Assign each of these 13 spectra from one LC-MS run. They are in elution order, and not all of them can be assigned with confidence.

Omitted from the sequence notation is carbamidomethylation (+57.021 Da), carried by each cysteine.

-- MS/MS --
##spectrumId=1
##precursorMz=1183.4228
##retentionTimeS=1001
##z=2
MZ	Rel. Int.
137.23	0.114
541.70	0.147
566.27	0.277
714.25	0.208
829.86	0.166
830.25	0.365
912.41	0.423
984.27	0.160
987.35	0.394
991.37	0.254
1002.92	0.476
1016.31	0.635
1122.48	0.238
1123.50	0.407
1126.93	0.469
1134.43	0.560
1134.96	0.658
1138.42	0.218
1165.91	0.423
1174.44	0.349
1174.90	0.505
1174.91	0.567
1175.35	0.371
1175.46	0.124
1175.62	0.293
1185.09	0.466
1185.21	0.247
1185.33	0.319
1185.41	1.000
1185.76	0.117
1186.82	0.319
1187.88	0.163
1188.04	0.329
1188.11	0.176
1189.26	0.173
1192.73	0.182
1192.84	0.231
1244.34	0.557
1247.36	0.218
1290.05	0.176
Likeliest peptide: NM[Oxidation]GGPY[Phospho]GGGNY[Phospho]GPGGSGGSGGYGGR
Match confidence: 55%
Lower-ranked matches: another sequence or form [45%]
Precursor neutral mass: 2364.831 Da
Ion assignments: precursor-NH3(2+) (1174.91); precursor-H3PO4(2+) (1134.43); b11 (1244.34); y21-NH3(2+) (987.35); b8 (830.25); y6 (566.27); y14 (1122.48); b10-NH3 (984.27)

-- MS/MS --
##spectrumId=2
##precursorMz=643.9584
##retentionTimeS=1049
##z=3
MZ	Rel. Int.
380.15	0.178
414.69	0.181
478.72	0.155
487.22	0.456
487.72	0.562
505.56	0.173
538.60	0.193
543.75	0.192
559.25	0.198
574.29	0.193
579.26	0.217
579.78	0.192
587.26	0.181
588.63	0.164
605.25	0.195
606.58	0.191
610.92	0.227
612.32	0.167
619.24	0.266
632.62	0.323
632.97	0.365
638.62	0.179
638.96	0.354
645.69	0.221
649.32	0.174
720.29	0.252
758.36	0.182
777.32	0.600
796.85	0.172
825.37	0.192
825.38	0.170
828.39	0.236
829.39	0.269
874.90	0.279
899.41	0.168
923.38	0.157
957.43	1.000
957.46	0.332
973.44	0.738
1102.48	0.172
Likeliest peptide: LREDENAEPVGTTY[Phospho]QK
Match confidence: 90%
Modifications: phosphorylation on Y14 | Explained intensity: 46% | Cleavages seen: 6 of 15 | Species: Homo sapiens | Precursor neutral mass: 1928.853 Da
Ion assignments: b8 (957.43); y8 (973.44); y6 (777.32); y8(2+) M+1 (487.72); y8(2+) (487.22); y4 (619.24); y5 (720.29); b7 (828.39); b7(2+) (414.69); y10(2+) (587.26); y6-H2O(2+) (380.15); y9 (1102.48); y8-NH3(2+) (478.72)

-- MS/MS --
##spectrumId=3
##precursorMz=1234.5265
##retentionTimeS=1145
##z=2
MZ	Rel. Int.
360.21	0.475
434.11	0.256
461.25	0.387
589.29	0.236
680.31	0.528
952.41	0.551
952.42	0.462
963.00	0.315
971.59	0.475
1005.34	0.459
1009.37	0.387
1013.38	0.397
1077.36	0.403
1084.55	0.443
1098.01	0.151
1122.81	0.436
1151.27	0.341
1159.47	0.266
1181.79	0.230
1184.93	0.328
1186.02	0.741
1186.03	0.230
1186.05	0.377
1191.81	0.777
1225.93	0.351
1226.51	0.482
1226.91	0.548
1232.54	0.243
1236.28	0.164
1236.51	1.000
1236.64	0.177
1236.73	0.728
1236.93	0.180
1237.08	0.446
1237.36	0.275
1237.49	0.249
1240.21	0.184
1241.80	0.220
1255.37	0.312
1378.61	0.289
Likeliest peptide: AAKLS[Phospho]EGSQPAEEEEDQETPSR
Match confidence: 50%
Lower-ranked matches: AAKLSEGS[Phospho]QPAEEEEDQETPSR [5%]; another sequence or form [45%]
Same sequence; the site is what is uncertain.
Precursor neutral mass: 2467.038 Da
Ion assignments for the leading candidate: b9 (952.41); b6 (680.31); b13 (1378.61); b12-NH3 (1232.54); y5 (589.29)

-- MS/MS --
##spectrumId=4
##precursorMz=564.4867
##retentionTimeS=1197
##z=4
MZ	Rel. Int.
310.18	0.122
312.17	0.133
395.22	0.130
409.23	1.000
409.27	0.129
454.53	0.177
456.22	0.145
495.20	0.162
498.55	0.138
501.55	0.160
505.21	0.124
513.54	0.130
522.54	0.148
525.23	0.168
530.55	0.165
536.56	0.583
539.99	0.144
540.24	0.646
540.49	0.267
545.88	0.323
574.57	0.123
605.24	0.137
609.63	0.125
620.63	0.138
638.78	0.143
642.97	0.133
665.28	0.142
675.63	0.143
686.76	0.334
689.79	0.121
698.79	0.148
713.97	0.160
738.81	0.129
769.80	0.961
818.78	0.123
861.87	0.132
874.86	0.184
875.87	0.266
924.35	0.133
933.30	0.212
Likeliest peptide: DDTSRY[Phospho]DERPGPS[Phospho]PLPHR
Match confidence: 60%
Lower-ranked matches: DDTS[Phospho]RYDERPGPS[Phospho]PLPHR [15%]; DDT[Phospho]SRYDERPGPS[Phospho]PLPHR [5%]; another sequence or form [20%]
Same sequence; the site is what is uncertain.
Species: Homo sapiens | Precursor neutral mass: 2253.918 Da
Ion assignments for the leading candidate: y3 (409.23); b13-H3PO4(2+) (769.80); b11(2+) (686.76); b7 (933.30); b15-H3PO4(2+) (874.86); y17(3+) (713.97); precursor-H3PO4(4+) (539.99); y16(3+) (675.63); y2 (312.17); b13(2+) (818.78); y5(2+) (310.18)

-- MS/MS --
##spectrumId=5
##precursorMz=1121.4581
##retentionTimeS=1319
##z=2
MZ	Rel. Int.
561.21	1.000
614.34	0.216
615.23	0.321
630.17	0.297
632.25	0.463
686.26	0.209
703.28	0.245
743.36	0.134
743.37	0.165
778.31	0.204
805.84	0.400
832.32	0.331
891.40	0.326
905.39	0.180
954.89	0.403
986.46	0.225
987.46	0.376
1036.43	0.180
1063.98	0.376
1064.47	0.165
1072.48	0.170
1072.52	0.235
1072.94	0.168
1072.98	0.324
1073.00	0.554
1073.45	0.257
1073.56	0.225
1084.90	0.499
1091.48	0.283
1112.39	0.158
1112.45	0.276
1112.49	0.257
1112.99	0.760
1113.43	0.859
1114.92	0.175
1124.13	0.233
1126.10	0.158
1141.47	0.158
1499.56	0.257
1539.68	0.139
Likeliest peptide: EQSSEAAETGVS[Phospho]ENEENPVR
Match confidence: 75%
Lower-ranked matches: EQSSEAAET[Phospho]GVSENEENPVR [15%]
Same sequence; the site is what is uncertain.
Species: Homo sapiens | Precursor neutral mass: 2240.902 Da
Ion assignments for the leading candidate: b5 (561.21); b6 (632.25); y14(2+) (805.84); b8 (832.32); precursor-H3PO4(2+) M+1 (1072.98); b6-NH3 (615.23); precursor-H2O(2+) (1112.45); b14 (1499.56); b7 (703.28); y8 (986.46); b7-NH3 (686.26); precursor-H3PO4(2+) (1072.48); y6 (743.37)

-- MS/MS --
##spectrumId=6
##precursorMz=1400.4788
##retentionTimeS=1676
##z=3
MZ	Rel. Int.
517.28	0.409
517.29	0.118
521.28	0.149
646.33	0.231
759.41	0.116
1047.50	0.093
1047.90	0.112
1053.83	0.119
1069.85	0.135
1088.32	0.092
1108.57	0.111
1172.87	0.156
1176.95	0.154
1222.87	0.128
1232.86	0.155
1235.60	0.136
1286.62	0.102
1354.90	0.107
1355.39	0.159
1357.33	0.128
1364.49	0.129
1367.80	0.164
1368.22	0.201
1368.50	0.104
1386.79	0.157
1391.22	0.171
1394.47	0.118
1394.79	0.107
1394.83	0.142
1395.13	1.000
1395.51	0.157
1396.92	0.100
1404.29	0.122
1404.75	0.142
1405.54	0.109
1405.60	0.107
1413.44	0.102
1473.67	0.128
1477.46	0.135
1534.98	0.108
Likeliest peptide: KEDS[Phospho]DEEEDDDSEEDEEDDEDEDEDEDEIEPAAMK
Match confidence: 30%
Lower-ranked matches: KEDSDEEEDDDS[Phospho]EEDEEDDEDEDEDEDEIEPAAMK [30%]; another sequence or form [40%]
Same sequence; the site is what is uncertain.
Precursor neutral mass: 4198.415 Da
Ion assignments for the leading candidate: y5 (517.28); y6 (646.33); precursor-H3PO4(3+) (1367.80); b20(2+) (1232.86); y20(2+) (1176.95); precursor-H2O(3+) (1394.47); y7 (759.41); y18(2+) (1047.90); precursor-NH3(3+) (1394.79); b22(2+) (1354.90)

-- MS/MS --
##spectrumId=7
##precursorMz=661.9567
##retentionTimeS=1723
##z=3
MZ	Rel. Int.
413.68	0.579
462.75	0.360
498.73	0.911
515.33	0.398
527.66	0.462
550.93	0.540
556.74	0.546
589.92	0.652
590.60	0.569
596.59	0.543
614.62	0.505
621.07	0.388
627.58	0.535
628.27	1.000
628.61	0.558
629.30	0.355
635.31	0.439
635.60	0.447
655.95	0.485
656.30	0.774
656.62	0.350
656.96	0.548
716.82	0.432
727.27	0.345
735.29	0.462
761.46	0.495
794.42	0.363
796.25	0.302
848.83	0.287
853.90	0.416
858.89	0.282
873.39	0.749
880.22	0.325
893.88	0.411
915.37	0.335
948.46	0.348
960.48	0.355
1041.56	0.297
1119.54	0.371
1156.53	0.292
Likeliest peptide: T[Phospho]PTYREPVSDY[Phospho]QVLR
Match confidence: 70%
Lower-ranked matches: TPTY[Phospho]REPVSDY[Phospho]QVLR [10%]; another sequence or form [20%]
Same sequence; the site is what is uncertain.
Species: Homo sapiens | Precursor neutral mass: 1982.848 Da
Ion assignments for the leading candidate: y6 (873.39); precursor-H2O(3+) (655.95); y4 (515.33); precursor-H3PO4(3+) (629.30); y9 (1156.53); b13(2+) (848.83)

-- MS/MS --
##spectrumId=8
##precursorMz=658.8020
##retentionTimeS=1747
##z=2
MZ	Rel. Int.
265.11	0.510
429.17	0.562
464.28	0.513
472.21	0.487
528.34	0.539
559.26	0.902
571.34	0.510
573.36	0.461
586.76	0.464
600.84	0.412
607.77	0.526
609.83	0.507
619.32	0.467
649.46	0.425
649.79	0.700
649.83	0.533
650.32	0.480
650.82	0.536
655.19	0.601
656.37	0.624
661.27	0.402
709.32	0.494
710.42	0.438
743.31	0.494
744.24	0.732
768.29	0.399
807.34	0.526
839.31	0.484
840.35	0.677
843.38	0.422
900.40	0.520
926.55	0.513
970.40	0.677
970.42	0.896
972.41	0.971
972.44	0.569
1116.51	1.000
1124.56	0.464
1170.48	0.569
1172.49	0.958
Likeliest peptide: AEYY[Phospho]HLLAEK
Match confidence: 70%
Lower-ranked matches: AEY[Phospho]YHLLAEK [25%]
Same sequence; the site is what is uncertain.
Species: Homo sapiens | Precursor neutral mass: 1315.589 Da
Ion assignments for the leading candidate: y8 (1116.51); b5 (744.24); precursor-H2O(2+) (649.79); b7 (970.40); b9 (1170.48); b6(2+) (429.17); b6-H2O (839.31); y5 (573.36); y6 (710.42)

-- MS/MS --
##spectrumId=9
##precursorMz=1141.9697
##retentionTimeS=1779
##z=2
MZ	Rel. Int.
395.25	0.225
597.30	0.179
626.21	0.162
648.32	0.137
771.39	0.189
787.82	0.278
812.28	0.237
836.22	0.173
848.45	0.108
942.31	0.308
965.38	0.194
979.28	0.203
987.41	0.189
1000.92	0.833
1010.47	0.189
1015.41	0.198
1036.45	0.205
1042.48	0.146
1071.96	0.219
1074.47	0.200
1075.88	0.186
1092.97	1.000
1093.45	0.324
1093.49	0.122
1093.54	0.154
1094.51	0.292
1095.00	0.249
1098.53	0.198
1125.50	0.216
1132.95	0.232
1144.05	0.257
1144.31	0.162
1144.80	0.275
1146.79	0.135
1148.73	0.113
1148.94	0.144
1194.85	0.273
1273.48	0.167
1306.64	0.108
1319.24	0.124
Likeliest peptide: S[Phospho]KSQDADS[Phospho]PGSSGAPENLTFK
Match confidence: 25%
Lower-ranked matches: S[Phospho]KSQDADSPGSS[Phospho]GAPENLTFK [10%]; SKS[Phospho]QDADS[Phospho]PGSSGAPENLTFK [5%]; S[Phospho]KSQDADSPGS[Phospho]SGAPENLTFK [5%]; another sequence or form [55%]
Same sequence; the site is what is uncertain.
Precursor neutral mass: 2281.925 Da
Ion assignments for the leading candidate: precursor-H3PO4(2+) (1092.97); b7 (812.28); precursor-H2O(2+) (1132.95); b8 (979.28); b5 (626.21); y7 (848.45)

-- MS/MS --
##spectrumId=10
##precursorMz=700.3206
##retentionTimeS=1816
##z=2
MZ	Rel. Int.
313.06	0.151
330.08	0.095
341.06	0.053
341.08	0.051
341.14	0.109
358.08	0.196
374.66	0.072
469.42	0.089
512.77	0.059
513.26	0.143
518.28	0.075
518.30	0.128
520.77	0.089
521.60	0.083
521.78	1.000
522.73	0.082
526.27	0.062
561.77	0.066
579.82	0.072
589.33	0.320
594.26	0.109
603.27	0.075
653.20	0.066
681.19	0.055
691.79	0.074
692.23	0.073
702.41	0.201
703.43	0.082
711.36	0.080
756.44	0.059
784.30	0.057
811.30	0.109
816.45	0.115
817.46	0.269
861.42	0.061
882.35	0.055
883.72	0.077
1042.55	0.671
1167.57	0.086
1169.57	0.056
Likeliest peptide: Y[Phospho]NPENLATLER
Match confidence: 99%
Modifications: phosphorylation on Y1 | Explained intensity: 62% | Cleavages seen: 5 of 10 | Species: Homo sapiens | Precursor neutral mass: 1398.627 Da
Ion assignments: y9(2+) (521.78); y9 (1042.55); y5 (589.33); y6 (702.41); b2 (358.08); y9-NH3(2+) (513.26); y4 (518.30); y7 (816.45); NPE internal (341.14); b6 (811.30); a2 (330.08); precursor-NH3(2+) (691.79); y9-H2O(2+) (512.77); b7 (882.35); b5-NH3 (681.19); b2-NH3 (341.06)

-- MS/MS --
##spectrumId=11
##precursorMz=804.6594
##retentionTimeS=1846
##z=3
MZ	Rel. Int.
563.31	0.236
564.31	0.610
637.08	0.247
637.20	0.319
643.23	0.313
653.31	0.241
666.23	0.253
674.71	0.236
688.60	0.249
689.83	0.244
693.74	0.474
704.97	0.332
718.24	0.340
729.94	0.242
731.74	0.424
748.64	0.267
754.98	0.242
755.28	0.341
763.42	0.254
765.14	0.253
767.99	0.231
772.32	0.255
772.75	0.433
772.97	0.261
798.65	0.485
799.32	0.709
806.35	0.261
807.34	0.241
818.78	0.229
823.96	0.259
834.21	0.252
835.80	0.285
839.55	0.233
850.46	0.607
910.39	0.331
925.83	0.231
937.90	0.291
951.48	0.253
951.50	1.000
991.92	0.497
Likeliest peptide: NKSES[Phospho]QCDEDGMTSSLSESLK
Match confidence: 50%
Lower-ranked matches: NKS[Phospho]ESQCDEDGMTSSLSESLK [35%]
Same sequence; the site is what is uncertain.
Species: Homo sapiens | Precursor neutral mass: 2410.956 Da
Ion assignments for the leading candidate: y9 (951.50); y8 (850.46); precursor-H2O(3+) (798.65); b13-H2O(2+) (772.75); b10(2+) (637.20); y7 (763.42); y5 (563.31)

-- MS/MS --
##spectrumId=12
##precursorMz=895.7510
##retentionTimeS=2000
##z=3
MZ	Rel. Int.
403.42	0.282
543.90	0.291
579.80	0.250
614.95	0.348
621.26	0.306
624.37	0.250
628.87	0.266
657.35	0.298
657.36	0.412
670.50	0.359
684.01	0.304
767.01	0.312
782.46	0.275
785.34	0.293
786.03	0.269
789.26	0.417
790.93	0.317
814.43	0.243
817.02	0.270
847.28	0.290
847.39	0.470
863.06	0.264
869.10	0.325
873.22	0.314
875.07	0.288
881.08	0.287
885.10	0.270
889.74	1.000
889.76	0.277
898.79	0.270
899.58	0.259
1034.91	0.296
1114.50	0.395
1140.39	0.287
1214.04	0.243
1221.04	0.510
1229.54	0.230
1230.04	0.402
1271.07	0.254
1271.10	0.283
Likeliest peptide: VKETTY[Phospho]Y[Phospho]DVLGVKPNATQEELK
Match confidence: 55%
Lower-ranked matches: another sequence or form [45%]
Precursor neutral mass: 2684.231 Da
Ion assignments: precursor-H2O(3+) (889.74); y20-NH3(2+) (1221.04); y12(2+) (657.36); y20(2+) M+1 (1230.04); y18(2+) (1114.50); y20(2+) (1229.54)

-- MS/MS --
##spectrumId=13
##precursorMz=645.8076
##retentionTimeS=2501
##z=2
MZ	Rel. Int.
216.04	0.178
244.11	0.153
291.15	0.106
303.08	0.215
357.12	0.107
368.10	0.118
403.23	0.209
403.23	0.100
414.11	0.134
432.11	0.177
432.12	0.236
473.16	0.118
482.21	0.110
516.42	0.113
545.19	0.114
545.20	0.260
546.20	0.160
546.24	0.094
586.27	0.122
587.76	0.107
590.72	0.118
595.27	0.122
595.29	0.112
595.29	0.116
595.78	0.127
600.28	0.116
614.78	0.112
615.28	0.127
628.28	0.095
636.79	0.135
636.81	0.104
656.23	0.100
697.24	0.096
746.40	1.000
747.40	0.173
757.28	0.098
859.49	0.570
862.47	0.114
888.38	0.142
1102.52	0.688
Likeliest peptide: TSY[Phospho]LTELIDR
Match confidence: 99%
Modifications: phosphorylation on Y3 | Explained intensity: 50% | Cleavages seen: 5 of 9 | Precursor neutral mass: 1289.601 Da
Ion assignments: y6 (746.40); y8 (1102.52); y7 (859.49); b4 (545.20); b3 (432.12); b7 (888.38); precursor-H2O(2+) (636.79); b3-H2O (414.11); y9-H2O(2+) (586.27); y9(2+) (595.27); y3 (403.23); b6-H2O (757.28)

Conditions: The sample was taken from Homo sapiens. Protease: trypsin.